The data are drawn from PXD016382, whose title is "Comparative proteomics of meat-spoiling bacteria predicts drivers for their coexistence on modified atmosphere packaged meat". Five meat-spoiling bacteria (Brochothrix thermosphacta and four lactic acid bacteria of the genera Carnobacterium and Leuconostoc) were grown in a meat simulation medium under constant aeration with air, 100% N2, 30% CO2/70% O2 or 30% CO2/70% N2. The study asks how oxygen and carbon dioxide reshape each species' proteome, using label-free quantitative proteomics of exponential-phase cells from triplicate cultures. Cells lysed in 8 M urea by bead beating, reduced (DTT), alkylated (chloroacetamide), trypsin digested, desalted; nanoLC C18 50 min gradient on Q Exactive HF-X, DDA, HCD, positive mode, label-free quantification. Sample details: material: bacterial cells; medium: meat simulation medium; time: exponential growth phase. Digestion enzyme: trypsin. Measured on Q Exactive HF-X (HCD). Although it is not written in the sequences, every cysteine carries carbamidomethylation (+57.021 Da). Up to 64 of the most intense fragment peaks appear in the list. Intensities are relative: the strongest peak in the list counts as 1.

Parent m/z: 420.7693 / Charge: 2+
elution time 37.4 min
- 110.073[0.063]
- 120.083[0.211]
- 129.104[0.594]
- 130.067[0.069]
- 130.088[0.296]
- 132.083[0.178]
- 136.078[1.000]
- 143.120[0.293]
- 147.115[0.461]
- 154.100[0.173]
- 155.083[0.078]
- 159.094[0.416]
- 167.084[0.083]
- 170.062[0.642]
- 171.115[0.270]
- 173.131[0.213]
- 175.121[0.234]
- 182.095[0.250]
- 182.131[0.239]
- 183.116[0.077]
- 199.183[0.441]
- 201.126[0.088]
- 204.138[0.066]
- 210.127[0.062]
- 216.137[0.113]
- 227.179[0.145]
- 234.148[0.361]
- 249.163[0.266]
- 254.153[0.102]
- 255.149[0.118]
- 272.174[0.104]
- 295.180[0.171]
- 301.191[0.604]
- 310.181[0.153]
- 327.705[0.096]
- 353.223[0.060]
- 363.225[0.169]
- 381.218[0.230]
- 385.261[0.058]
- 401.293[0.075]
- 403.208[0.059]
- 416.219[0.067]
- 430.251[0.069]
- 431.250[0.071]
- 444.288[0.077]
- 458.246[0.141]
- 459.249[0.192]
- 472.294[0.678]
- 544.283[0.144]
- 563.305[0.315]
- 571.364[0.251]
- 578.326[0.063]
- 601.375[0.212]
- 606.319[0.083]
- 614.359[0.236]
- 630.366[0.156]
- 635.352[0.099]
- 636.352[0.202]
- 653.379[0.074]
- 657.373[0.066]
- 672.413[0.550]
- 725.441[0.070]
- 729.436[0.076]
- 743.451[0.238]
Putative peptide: IIVVDPGK
How sure: 99%
Mods: none | Chemical formula: C39H69N9O11 | Theoretical neutral mass: 839.5117 Da | Precursor mass error: +14.7 ppm | Matched intensity: 22% | Measured neutral mass: 839.524 Da
Annotated peaks: y_1+ = 147.12 | y_2+ = 204.14 | y_3+ = 301.19 | y_4+ = 416.22 | y_6+ = 614.36 | b_2+ = 227.18 | y_1-H2O+ = 129.10 | y_1-NH3+ = 130.09 | a_2+ = 199.18
Likely co-fragmented peptide: VATVSLPR/2 at m/z 421.76, with b_2+ = 171.12 | y_1+ = 175.12 | y_2+ = 272.17 | y_3+ = 385.26 | y_4+ = 472.29 | y_5+ = 571.36 | y_6+ = 672.41 | y_7+ = 743.45